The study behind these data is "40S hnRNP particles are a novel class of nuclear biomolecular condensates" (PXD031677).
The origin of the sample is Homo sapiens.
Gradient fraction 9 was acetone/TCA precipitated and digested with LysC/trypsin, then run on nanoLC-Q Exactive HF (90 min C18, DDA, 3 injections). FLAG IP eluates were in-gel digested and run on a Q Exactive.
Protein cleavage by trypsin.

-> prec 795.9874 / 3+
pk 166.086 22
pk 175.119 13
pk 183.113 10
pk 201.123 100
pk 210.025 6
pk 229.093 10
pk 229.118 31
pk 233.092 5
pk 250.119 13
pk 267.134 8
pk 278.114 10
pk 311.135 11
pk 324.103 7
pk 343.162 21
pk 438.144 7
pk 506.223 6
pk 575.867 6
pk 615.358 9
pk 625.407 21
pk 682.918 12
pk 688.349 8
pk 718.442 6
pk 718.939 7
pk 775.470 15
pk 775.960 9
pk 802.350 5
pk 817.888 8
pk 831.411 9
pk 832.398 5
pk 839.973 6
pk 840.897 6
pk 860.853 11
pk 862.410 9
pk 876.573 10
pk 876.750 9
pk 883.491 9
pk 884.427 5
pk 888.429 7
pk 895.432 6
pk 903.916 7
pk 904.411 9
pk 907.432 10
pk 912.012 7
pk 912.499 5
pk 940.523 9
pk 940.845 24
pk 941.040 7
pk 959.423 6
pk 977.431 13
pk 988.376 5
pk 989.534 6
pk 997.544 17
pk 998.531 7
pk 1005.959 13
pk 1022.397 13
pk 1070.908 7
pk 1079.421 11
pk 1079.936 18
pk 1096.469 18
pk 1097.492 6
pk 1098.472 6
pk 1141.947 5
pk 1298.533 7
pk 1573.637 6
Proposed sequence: DLNYC(+57.02)FSGMSDHRYGDGGSTF (firm)
Elemental formula: C101H140N28O36S2; Calculated monoisotopic mass: 2384.9426 Da; Error: -1.0 ppm; Backbone bonds with an ion: 11 of 20; Protein: Heterogeneous nuclear ribonucleoprotein H (HNRNPH1, P31943); Species: Homo sapiens; Precursor neutral mass: 2384.940 Da; Cleavage: one end was not made by the enzyme; Order taken from the database: D1-L2, S7-M9, S10-D11, R13-G17, G18-S19
Fragment assignments:
* 166.086 = y1+
* 201.123 = a2+
* 229.118 = b2+
* 267.134 = y2+
* 343.162 = b3+
* 438.144 = internal NYC(+57.02)
* 506.223 = b4+
* 860.853 = y16++
* 959.423 = y9+
* 988.376 = b17++
* 1022.397 = y18++
* 1070.908 = y19-NH3++
* 1079.421 = y19++
* 1096.469 = y10+
* 1298.533 = y12+
* 1573.637 = y15+